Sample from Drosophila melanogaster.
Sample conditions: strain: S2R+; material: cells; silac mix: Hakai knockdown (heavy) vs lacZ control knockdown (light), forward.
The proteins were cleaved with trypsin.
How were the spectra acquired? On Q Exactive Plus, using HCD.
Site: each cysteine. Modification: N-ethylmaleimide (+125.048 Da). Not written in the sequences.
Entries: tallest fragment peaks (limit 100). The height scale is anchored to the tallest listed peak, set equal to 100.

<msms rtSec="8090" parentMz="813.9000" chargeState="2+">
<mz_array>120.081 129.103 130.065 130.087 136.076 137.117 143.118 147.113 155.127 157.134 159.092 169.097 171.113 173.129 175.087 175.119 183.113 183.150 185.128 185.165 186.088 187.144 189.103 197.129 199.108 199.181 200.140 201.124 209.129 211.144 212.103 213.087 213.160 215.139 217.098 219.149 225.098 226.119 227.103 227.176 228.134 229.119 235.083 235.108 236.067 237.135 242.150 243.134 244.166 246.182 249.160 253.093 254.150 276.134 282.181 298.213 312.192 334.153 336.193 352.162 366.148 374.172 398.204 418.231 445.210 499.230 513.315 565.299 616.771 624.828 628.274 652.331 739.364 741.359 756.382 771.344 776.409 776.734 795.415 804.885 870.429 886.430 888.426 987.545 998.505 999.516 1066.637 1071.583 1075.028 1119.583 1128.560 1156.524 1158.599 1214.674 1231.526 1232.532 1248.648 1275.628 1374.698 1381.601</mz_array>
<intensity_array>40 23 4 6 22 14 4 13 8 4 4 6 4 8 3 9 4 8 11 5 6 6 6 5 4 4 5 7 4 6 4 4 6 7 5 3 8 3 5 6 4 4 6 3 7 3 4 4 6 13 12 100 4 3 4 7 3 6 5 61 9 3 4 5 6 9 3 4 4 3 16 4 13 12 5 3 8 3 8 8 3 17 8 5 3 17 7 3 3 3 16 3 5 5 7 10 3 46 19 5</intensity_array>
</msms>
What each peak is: 147.113 y1, 246.182 y2, 418.231 y4, 565.299 y5, 652.331 y6, 739.364 y7, 886.430 y8, 999.516 y9, 1128.560 y10, 1275.628 y11, 1374.698 y12, 756.382 y13(2+), 253.093 b2, 352.162 b3, 499.230 b4, 628.274 b5, 741.359 b6, 888.426 b7, 1381.601 b12, 129.103 y1-18, 130.087 y1-17, 235.083 b2-18, 334.153 b3-18, 225.098 a2, 804.885 parent-18(2+), 215.139 internal-EI-28, 217.098 internal-FS-18, 235.108 internal-FS, 237.135 internal-HV, 243.134 internal-EI, 120.081 immonium F
Peptide call: DHVFEIFSSFGDVK
Conf.: almost certain, 99%
Mods: none | Molecular formula: C76H107N17O23 | Monoisotopic mass: 1625.7726 Da | Precursor mass error: +7.9 ppm | Intensity explained: 57% | Species: Drosophila melanogaster | Residues the ladder does not order: G11-D12